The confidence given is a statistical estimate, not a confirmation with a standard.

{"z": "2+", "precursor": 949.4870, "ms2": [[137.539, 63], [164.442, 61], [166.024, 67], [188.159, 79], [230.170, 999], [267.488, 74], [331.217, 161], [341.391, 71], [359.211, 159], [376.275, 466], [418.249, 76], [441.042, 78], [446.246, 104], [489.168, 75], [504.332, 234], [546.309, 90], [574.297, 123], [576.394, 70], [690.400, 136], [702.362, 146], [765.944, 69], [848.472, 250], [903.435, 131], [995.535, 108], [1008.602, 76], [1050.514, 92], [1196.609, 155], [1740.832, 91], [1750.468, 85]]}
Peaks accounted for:
376.275: y1
504.332: y2
690.400: y4
848.472: y6
995.535: y7
1196.609: y9
359.211: b1
446.246: b2
574.297: b3
702.362: b4
903.435: b6
1050.514: b7
331.217: a1
418.249: a2
546.309: a3
230.170: tag ion
Peptide: (+229.16)-ESQQSNFGTGEQK(+229.16)
How sure: 99%
Other contenders: none in contention
Theoretical neutral mass: 1896.9583 Da | Error: +0.6 ppm | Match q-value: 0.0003 | Source protein: AF4/FMR2 family member 4 (AFF4, Q9UHB7) | Residues whose order the peaks leave open: S5-N6, G8-T9, G10-E11

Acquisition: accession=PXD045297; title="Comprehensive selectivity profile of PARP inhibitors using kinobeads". Sample from Homo sapiens. Experimental condition: material: lysate mix of HEK293, K-562, HepG2 cells and placenta; method: kinobeads pull-down, TMT labelled. Digestion enzyme: trypsin.